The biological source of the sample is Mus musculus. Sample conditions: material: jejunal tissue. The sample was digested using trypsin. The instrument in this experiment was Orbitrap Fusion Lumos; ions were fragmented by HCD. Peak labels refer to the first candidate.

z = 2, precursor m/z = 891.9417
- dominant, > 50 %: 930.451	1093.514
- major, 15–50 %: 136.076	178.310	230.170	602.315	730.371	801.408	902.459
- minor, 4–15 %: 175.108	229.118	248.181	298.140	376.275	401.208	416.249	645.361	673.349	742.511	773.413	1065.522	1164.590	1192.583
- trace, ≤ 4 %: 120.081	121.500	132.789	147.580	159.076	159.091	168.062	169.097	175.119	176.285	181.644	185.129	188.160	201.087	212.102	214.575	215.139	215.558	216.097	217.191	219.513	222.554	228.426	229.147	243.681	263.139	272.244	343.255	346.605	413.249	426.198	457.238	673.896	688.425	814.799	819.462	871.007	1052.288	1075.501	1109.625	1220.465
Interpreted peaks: [(175.108, "y2"), (416.249, "b1"), (602.315, "b3"), (673.349, "b4"), (730.371, "b5"), (801.408, "b6"), (930.451, "b7"), (1093.514, "b8"), (1192.583, "b9"), (1075.501, "b8-H2O"), (773.413, "a6"), (902.459, "a7"), (1065.522, "a8"), (1164.590, "a9"), (159.076, "internal TG"), (201.087, "internal EA"), (229.118, "internal VE"), (263.139, "internal YV"), (136.076, "immonium Y"), (159.091, "immonium W"), (230.170, "tag ion")]
Candidate: (tmt)-WGEAGAEYVVESTGV (almost certain)
PTMs: a TMT 6/10/11-plex tag on the N-terminus
Molecular formula: C77[13C]4H120N17[15N]O27
Monoisotopic mass: 1781.8675 Da
Explained intensity: 71%
Cleavages seen: 9 of 14
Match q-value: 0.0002
Residues the ladder does not order: G2-E3, V10-T13, G14-V15